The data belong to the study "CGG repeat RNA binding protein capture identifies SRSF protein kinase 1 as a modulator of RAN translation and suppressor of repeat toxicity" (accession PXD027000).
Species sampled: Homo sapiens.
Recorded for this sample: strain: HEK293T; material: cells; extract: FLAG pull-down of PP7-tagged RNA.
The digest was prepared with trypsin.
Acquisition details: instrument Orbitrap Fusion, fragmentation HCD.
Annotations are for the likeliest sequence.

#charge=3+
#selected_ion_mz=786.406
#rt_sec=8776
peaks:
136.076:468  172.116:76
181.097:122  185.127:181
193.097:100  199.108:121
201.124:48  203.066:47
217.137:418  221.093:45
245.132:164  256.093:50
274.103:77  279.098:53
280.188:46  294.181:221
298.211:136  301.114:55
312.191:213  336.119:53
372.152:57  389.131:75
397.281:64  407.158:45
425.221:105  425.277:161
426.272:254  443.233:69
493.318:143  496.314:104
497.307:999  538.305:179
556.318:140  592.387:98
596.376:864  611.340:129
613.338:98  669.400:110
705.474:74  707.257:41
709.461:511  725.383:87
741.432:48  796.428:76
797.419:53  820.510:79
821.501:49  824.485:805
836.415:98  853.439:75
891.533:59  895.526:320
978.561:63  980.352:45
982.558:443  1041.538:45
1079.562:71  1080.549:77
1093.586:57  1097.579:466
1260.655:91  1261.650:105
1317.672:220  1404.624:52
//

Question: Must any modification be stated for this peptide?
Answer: Yes, namely a heavy SILAC label on R22.

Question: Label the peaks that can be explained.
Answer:
y1: 185.127
y2: 298.211
y3: 426.272
y4: 497.307
y5: 596.376
y6: 709.461
y7: 824.485
y8: 895.526
y9: 982.558
y11: 1260.655
y12: 1317.672
b2: 245.132
b4: 443.233
b5: 556.318
b6: 669.400
b11: 1097.579
b4-H2O: 425.221
b5-H2O: 538.305
b11-H2O: 1079.562
b11-NH3: 1080.549
a2: 217.137
PT-H2O internal: 181.097
GY-CO internal: 193.097
PT internal: 199.108
DS internal: 203.066
GY internal: 221.093
DSA-H2O internal: 256.093
DSA internal: 274.103
YD internal: 279.098
LPT-H2O internal: 294.181
ADN internal: 301.114
LPT internal: 312.191
GYD internal: 336.119
ADNA internal: 372.152
DSAD internal: 389.131
AGYD internal: 407.158
LPTI internal: 425.277
PTIIA internal: 496.314
PTIIAD internal: 611.340
imm(Y): 136.076
y11 13C: 1261.650

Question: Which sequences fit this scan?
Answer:
- MLPTIIADNAGYDSADLVAQLR(+10.01) (0.99)

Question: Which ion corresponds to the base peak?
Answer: The ion at m/z 497.307 is y4, corresponding to the last 4 residues (AQLR), charge 1+.

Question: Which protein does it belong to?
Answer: T-complex protein 1 subunit beta (CCT2, P78371), residues 445 to 466.

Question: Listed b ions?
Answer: b2, b4, b5, b6 and b11.

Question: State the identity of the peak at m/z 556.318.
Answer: What appears at m/z 556.318 is b5, namely the first 5 residues (MLPTI), charge 1+.